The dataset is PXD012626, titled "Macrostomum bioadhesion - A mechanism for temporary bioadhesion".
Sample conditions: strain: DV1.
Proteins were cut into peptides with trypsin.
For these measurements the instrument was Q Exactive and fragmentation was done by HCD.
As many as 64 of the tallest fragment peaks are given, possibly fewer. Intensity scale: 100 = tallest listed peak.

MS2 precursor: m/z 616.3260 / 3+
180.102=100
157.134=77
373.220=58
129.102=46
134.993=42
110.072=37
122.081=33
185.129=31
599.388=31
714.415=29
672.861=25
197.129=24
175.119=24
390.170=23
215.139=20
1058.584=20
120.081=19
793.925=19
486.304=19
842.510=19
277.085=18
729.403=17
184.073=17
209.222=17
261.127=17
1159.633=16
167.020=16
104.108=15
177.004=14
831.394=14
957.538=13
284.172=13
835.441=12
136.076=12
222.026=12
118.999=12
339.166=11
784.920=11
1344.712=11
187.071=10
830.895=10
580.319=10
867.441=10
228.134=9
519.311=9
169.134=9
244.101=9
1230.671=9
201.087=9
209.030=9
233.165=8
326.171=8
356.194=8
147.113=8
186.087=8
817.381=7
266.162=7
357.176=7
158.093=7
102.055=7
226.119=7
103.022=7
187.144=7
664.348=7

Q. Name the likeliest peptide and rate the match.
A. IM[Oxidation]EINATTDKDLLPTR [99%]

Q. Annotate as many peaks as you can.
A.
175.119 y1
373.220 y3
486.304 y4
599.388 y5
714.415 y6
842.510 y7
957.538 y8
1058.584 y9
1159.633 y10
580.319 y10++
1230.671 y11
1344.712 y12
672.861 y12++
729.403 y13++
793.925 y14++
867.441 y15++
261.127 b2
390.170 b3
158.093 y1-NH3
356.194 y3-NH3
664.348 y12-NH3++
784.920 y14-H2O++
835.441 y15-CH4SO++
197.129 b2-CH4SO
326.171 b3-CH4SO
339.166 EIN-H2O internal
357.176 EIN internal
102.055 immonium E